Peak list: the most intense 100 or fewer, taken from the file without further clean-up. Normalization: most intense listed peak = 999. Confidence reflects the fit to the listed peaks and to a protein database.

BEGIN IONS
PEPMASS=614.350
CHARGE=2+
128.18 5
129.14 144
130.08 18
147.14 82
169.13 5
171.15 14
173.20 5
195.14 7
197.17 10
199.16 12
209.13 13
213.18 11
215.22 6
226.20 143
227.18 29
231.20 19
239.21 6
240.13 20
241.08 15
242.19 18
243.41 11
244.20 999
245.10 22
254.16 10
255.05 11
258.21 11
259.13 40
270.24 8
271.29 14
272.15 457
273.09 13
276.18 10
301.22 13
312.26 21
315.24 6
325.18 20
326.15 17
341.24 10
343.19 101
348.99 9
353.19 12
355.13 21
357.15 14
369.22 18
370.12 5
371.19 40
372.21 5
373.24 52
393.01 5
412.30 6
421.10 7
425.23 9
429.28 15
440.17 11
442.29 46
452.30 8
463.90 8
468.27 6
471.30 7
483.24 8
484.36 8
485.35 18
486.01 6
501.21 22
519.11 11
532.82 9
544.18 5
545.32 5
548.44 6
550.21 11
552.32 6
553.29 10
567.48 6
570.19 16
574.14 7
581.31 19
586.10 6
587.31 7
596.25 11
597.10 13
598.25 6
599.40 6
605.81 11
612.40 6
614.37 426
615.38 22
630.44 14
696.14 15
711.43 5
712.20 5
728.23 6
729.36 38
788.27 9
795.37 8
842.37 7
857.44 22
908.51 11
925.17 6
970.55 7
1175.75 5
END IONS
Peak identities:
mz,ion
147.14,y1
373.24,y3
501.21,y4
857.44,y7
371.19,b3
129.14,y1-H2O
259.13,y2-NH3
355.13,y3-H2O
343.19,a3
372.21,b3 M+1
Leading candidate: EKLK[Acetyl]GEKPEK 0.50; alternatively EKLKGEK[Acetyl]PEK 0.45
Organism: Mus musculus; Precursor neutral mass: 1226.685 Da

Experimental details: The origin of the sample is Mus musculus. The sample: material: spinal cord lysate; extract: SDS-PAGE gel slice, in-gel trypsin digest. Instrument for these spectra: Orbitrap Fusion Lumos. Fragment masses are of low resolution, good to about 0.5 m/z.